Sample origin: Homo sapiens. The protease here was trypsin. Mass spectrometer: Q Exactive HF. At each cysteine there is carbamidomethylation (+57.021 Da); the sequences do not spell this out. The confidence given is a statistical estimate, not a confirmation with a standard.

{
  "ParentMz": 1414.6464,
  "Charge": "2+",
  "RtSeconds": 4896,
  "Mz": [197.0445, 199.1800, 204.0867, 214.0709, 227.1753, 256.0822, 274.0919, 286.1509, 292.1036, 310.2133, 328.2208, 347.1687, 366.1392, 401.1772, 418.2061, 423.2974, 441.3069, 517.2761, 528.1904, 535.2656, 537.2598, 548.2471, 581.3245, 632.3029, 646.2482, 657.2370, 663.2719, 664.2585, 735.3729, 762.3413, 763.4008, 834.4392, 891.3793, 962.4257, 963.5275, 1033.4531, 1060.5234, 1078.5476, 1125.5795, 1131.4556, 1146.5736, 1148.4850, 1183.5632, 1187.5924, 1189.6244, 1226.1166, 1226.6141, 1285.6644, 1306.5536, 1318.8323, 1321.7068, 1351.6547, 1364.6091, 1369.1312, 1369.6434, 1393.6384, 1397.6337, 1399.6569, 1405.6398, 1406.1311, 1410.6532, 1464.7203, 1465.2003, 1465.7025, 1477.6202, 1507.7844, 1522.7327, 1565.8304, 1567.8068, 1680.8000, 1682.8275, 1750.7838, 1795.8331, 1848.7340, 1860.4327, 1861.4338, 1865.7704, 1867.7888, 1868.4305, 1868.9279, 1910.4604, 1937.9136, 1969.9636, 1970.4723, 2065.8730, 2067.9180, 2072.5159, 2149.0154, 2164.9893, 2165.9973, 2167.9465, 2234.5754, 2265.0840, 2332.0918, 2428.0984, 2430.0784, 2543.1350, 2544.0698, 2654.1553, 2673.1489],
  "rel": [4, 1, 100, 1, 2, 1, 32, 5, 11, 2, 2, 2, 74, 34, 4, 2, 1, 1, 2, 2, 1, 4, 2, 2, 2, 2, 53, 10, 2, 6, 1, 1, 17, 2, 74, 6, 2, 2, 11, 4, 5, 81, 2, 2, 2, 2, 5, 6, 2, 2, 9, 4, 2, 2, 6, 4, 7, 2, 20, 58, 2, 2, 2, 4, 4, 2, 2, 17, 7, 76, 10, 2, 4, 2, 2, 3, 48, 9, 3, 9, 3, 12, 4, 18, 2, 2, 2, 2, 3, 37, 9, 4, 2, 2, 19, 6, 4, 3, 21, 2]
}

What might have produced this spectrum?
1. REDFDVEAADSAGNCLDSLVFVAGDR (confidence 99%)

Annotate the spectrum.
347.1687 = y3, 418.2061 = y4, 517.2761 = y5, 763.4008 = y7, 963.5275 = y9, 1078.5476 = y10, 1351.6547 = y12, 1465.7025 = y13, 1522.7327 = y14, 1680.8000 = y16, 1795.8331 = y17, 1937.9136 = y19, 2165.9973 = y21, 2428.0984 = y23, 2543.1350 = y24, 286.1509 = b2, 401.1772 = b3, 548.2471 = b4, 663.2719 = b5, 762.3413 = b6, 891.3793 = b7, 962.4257 = b8, 1033.4531 = b9, 1148.4850 = b10, 1306.5536 = b12, 1477.6202 = b14, 1865.7704 = b17, 2065.8730 = b19, 2654.1553 = b25, 1060.5234 = y10-H2O, 2149.0154 = y21-NH3, 646.2482 = b5-NH3, 1131.4556 = b10-NH3, 1848.7340 = b17-NH3, 1405.6398 = parent-H2O++, 1406.1311 = parent-NH3++

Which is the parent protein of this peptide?
Complement C1s subcomponent (C1S, P09871), residues 220 to 245.

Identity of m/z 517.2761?
Ion y5 is the peak at m/z 517.2761: the last 5 residues (VAGDR), charge 1+.

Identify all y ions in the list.
y3, y4, y5, y7, y9, y10, y12, y13, y14, y16, y17, y19, y21, y23 and y24.